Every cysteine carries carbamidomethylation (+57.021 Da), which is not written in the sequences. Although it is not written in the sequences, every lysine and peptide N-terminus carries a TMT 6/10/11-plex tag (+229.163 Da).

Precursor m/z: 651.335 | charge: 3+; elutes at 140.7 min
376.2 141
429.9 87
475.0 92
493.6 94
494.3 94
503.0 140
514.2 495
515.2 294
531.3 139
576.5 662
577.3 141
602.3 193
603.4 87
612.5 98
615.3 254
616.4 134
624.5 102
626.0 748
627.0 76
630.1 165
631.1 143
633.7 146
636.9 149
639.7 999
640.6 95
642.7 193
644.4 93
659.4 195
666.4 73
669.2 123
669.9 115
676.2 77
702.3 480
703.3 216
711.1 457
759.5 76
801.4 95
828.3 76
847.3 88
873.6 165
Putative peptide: FGPAPFSAM(ox)VSTPQNR
Confidence in the match: fairly confident, 90%
Lower-ranked matches: FGPAPFSSMVSTPQNR, doubtful, 10%
More than one sequence is compatible with the scan.
Modifications: oxidation on M9; Source protein: Chitinase-like protein 3 (Chil3, O35744); Position in protein: 101-116; Protein's organism: Mus musculus; Order not fixed by the main ion series: F1-P3, P5-A8, P13-R16
What each peak is for the leading candidate: y4 at 514.2; y5 at 615.3; y6 at 702.3; y7 at 801.4; y8 2+ at 475.0; y12 2+ at 676.2; b3 at 531.3; b4 at 602.3; b8 2+ at 503.0; b9 2+ at 576.5; b10 2+ at 626.0; b13-H2O 2+ at 759.5; b12-H2O 2+ or y13 2+ at 711.1; b4 M+1 at 603.4; y5 M+1 at 616.4; y6 M+1 at 703.3

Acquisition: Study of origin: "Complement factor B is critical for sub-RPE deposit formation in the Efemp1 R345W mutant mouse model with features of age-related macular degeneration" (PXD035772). Species sampled: Mus musculus. The protease used was trypsin. Instrument: Orbitrap Fusion Lumos, CID. MS2 resolution: low (0.5 m/z tolerance).